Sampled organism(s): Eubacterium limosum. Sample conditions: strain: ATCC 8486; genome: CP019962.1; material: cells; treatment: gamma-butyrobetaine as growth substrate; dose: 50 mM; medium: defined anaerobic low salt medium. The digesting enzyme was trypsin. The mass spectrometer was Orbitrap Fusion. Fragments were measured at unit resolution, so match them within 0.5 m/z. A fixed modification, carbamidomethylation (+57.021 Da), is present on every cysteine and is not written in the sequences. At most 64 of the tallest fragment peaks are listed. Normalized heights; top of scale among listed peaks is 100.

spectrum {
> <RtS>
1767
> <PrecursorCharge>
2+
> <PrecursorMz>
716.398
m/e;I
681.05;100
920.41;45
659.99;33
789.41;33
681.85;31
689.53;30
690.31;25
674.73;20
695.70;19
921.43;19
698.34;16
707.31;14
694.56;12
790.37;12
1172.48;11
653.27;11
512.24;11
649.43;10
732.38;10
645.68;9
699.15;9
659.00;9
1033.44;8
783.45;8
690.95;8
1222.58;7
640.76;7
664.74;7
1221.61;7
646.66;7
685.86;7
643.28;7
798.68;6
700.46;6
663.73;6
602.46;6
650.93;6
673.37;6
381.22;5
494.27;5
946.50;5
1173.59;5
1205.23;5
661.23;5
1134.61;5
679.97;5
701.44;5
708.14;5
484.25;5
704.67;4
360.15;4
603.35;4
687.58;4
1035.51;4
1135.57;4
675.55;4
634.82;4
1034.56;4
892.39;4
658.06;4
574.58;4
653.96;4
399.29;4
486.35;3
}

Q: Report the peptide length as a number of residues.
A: 15 residues in total.

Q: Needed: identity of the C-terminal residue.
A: K, that is, lysine.

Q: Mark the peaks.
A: 360.15 [y4], 732.38 [y8], 789.41 [y9], 920.41 [y10], 1033.44 [y11], 1134.61 [y12], 1221.61 [y13], 659.99 [y14²⁺], 399.29 [b4], 512.24 [b5], 643.28 [b6], 700.46 [b7], 381.22 [b4-H2O], 494.27 [b5-H2O], 484.25 [a5], 707.31 [p-H2O²⁺], 790.37 [y9 isotope], 921.43 [y10 isotope], 1034.56 [y11 isotope], 1135.57 [y12 isotope]

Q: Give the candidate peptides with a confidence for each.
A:
1) IPSTIMGGTTLVGGK: 99%

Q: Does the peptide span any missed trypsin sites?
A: None were missed.